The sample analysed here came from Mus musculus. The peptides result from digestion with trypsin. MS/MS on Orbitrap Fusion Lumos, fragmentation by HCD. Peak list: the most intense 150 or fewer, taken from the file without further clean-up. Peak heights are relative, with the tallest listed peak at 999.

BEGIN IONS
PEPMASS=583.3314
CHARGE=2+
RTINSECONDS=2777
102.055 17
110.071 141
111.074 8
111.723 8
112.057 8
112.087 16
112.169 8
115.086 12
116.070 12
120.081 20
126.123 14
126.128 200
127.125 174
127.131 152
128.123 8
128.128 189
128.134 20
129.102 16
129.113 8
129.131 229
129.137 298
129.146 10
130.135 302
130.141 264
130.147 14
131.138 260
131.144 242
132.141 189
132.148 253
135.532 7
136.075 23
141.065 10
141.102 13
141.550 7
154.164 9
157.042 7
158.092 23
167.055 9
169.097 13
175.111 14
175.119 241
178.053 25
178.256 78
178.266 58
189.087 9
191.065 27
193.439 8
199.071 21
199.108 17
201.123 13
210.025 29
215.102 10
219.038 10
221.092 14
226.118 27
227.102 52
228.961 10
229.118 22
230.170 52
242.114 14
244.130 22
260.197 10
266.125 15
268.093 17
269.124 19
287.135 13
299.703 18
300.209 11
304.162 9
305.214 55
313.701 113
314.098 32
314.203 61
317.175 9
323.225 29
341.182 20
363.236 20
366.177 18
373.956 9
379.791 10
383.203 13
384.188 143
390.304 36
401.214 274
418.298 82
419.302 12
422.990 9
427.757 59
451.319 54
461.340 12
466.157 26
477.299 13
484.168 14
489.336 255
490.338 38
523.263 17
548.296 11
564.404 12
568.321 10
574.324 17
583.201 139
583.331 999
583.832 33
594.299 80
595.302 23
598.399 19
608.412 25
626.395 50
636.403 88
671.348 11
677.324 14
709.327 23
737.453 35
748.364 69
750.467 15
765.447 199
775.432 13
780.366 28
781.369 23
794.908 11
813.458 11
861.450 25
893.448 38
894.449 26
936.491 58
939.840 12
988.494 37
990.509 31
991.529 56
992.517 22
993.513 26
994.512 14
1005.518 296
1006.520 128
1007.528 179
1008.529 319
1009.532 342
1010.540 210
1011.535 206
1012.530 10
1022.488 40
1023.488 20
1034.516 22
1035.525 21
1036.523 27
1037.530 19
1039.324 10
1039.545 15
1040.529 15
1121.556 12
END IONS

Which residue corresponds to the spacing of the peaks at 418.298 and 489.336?
The gap equals 71.038 and corresponds to alanine (A), which has a residue mass of 71.037.

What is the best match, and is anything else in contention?
(+304.21)-LAFEPER - 0.95

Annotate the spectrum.
583.331 precursor++, 130.135 tag reporter, 129.137 tag reporter, 401.214 y3, 130.141 tag reporter, 131.138 tag reporter, 489.336 b2, 132.148 tag reporter, 131.144 tag reporter, 175.119 y1, 129.131 tag reporter, 126.128 tag reporter, 765.447 b4, 132.141 tag reporter, 128.128 tag reporter, 127.125 tag reporter, 127.131 tag reporter, 384.188 y3-NH3, 636.403 b3, 418.298 b1, 748.364 y6, 305.214 intact tag, 490.338 b2 13C, 390.304 a1, 737.453 a4, 583.832 precursor++ 13C, 608.412 a3, 158.092 y1-NH3, 120.081 Imm-F, 128.134 tag reporter, 102.055 Imm-E, 574.324 precursor-H2O++, 112.087 Imm-R-NH3, 677.324 y5, 126.123 tag reporter, 130.147 tag reporter, 383.203 y3-H2O, 287.135 y2-NH3, 461.340 a2, 419.302 b1 13C, 129.146 tag reporter, 304.162 y2, 129.113 Imm-R, 128.123 tag reporter
Further peaks fit a co-eluting peptide: (+304.21)-IAHVELADAGQYR (3+), giving 523.263 y4, 594.299 y5, 626.395 b3, 709.327 y6, 780.366 y7, 893.448 y8, 1022.488 y9, 1121.556 y10